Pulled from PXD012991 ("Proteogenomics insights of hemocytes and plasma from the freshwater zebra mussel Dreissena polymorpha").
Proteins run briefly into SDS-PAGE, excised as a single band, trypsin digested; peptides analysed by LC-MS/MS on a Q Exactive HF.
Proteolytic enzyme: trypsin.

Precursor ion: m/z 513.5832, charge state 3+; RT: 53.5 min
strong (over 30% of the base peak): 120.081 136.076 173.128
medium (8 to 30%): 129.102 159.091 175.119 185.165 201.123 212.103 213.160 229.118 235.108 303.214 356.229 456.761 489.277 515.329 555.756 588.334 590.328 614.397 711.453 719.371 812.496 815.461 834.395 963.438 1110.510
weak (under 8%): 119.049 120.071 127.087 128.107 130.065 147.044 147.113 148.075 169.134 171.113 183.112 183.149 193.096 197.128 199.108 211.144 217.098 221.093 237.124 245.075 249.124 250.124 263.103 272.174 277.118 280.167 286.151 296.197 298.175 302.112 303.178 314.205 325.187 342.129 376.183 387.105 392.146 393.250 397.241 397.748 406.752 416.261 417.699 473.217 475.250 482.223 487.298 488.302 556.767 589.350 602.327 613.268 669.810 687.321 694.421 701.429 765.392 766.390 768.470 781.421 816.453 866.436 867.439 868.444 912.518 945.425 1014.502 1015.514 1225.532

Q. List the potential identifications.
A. SILDFEDETGEKR
Certainty: 99%
Alternatives: -

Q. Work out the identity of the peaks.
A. y1 at 175.119, y2 at 303.214, y4 at 489.277, y5 at 590.328, y6 at 719.371, y7 at 834.395, y7^2 at 417.699, y8 at 963.438, y8^2 at 482.223, y9 at 1110.510, y9^2 at 555.756, y10 at 1225.532, y10^2 at 613.268, y11^2 at 669.810, b2 at 201.123, b3 at 314.205, y8-H2O at 945.425, y8-H2O^2 at 473.217, b2-H2O at 183.112, b3-H2O at 296.197, a2 at 173.128, internal LD at 229.118, internal DF-CO at 235.108, internal ED at 245.075, internal FE-CO at 249.124, internal DF at 263.103, internal FE at 277.118, internal LDF at 376.183, internal DFE at 392.146, imm. F at 120.081
Further peaks fit a co-eluting peptide: LVTPVVLQR (2+, m/z 512.83): b2 at 213.160, y2 at 303.178, y3 at 416.261, y4 at 515.329, y5 at 614.397, y6 at 711.453, y7 at 812.496